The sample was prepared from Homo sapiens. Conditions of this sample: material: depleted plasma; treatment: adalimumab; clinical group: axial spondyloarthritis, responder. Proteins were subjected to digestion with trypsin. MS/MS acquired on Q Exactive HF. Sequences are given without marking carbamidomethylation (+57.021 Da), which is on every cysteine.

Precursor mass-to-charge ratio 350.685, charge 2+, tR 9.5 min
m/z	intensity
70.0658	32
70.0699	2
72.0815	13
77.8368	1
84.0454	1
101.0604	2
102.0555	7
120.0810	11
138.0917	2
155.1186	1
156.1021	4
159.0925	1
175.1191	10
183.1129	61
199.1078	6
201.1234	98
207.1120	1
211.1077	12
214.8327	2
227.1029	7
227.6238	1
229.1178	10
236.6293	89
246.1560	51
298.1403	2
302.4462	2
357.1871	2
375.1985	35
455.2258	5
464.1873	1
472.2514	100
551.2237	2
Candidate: TPPGNSK
Match probability: 0.60
Neutral mass: 699.355 Da
Peaks accounted for:
  199.1078 b2 +TP
  70.0658 imm(P)